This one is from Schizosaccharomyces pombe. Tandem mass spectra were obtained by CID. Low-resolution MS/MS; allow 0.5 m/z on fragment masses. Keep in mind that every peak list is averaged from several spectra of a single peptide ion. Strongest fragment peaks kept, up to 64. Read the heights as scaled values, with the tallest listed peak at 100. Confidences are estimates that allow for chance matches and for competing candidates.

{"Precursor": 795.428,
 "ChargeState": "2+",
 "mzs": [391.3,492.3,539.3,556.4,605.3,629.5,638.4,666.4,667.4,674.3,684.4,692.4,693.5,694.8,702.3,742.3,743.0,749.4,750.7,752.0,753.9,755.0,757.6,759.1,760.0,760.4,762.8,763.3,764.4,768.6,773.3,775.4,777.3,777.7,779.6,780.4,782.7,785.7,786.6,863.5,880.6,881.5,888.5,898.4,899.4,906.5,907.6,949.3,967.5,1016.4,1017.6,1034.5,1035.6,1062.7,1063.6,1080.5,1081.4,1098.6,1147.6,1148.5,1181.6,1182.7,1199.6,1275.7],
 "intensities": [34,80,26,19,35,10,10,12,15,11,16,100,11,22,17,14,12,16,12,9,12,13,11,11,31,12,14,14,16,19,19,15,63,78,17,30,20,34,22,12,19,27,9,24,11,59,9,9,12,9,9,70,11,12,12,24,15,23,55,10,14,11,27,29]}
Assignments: 391.3 -> y3+ +SER, 492.3 -> y4+ +T, 605.3 -> y5+ +L, 692.4 -> y6+ +S, 906.5 -> y8+ +LT, 1034.5 -> y9+ +Q, 1147.6 -> y10+ +L, 1275.7 -> y11+ +Q, 638.4 -> y11++, 752.0 -> y13++ +NI, 556.4 -> b5+, 684.4 -> b6+ +Q, 898.4 -> b8+ +LT, 1098.6 -> b10+ +SL, 1199.6 -> b11+ +T, 674.3 -> y6-H2O+, 775.4 -> y7-H2O+, 888.5 -> y8-H2O+, 539.3 -> b5-NH3+, 666.4 -> b6-H2O+, 667.4 -> b6-NH3+, 780.4 -> b7-NH3+, 881.5 -> b8-NH3+, 967.5 -> b9-H2O+, 1181.6 -> b11-H2O+, 693.5 -> y6+ M+1, 899.4 -> b8+ M+1, 907.6 -> y8+ M+1, 1035.6 -> y9+ M+1, 1148.5 -> y10+ M+1, 1182.7 -> b11-H2O+ M+1
Leading candidate: SNIQLQLTSLTSER
P(correct): 0.99
Theoretical neutral mass: 1588.8420 Da
Share of listed intensity explained: 57%
Backbone bonds with an ion: 9 of 13
Order taken from the database: N2-I3, L7-T8, S12-R14